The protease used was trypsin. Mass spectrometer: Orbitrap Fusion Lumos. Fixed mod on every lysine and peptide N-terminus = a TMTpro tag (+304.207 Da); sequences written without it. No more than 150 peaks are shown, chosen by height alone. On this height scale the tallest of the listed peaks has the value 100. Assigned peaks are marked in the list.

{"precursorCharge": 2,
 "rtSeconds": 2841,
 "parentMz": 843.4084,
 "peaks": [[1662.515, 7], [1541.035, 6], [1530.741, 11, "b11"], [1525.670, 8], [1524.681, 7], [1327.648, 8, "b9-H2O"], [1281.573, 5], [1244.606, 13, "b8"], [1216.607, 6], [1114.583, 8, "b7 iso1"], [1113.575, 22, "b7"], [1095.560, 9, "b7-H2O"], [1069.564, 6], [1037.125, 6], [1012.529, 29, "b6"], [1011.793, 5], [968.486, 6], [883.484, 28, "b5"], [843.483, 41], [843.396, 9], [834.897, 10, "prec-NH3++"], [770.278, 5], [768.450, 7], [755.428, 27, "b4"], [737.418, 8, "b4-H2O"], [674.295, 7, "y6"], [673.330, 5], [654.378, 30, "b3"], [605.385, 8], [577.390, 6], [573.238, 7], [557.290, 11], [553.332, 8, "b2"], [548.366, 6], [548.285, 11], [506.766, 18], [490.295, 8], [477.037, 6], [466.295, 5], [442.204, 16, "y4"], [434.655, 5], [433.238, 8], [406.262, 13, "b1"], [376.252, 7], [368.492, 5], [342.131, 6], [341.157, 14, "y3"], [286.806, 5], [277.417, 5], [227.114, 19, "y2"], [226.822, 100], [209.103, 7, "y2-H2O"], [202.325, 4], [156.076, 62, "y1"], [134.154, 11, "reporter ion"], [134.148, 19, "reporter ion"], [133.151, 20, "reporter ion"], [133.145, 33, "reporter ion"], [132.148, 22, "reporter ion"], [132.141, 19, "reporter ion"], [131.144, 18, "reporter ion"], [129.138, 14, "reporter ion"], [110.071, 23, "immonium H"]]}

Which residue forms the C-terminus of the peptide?
H, histidine.

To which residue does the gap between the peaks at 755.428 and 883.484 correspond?
The gap is 128.056, which matches glutamine (Q), residue mass 128.059.

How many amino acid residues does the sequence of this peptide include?
A total of 12 residues.

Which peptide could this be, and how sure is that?
TFTTQETMTNAH (confidence 0.99)